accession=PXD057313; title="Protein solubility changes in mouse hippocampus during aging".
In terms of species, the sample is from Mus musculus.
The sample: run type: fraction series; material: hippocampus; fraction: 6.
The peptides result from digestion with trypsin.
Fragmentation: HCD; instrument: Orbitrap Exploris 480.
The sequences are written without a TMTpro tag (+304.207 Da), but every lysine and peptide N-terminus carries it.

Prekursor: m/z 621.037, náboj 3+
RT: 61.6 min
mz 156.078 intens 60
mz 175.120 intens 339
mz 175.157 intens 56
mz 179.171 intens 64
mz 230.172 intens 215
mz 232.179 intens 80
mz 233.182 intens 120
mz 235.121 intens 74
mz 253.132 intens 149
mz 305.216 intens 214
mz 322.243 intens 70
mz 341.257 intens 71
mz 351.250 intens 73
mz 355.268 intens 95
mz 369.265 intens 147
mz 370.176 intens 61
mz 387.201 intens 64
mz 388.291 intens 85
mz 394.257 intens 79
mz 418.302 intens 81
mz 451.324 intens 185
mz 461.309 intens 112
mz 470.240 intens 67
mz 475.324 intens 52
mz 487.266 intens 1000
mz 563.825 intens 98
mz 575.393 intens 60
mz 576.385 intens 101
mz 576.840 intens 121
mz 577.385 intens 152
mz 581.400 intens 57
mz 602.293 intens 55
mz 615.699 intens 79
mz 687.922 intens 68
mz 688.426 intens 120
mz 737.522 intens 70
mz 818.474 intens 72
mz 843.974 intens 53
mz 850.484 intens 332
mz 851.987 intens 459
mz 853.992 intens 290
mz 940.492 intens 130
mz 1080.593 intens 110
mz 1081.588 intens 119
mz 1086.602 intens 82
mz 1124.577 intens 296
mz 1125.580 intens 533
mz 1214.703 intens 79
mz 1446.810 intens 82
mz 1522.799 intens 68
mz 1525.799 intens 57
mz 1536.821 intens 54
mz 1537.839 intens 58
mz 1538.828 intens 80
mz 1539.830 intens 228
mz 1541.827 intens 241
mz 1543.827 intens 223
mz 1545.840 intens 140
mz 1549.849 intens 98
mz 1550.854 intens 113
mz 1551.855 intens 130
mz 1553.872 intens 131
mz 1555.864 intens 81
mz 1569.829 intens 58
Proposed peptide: KPSPLQDGPSAR [0.90]
Molecular formula: C69[13C]14H139N19[15N]4O24 | Intensity explained: 28% | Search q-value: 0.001 | Measured neutral mass: 1860.089 Da
Ions assigned: 175.12 y1, 305.22 whole tag, 369.27 b1++, 461.31 b3++, 470.24 y5-NH3, 487.27 y5, 602.29 y6, 687.92 b7++, 737.52 b1, 940.49 y9, 1124.58 y11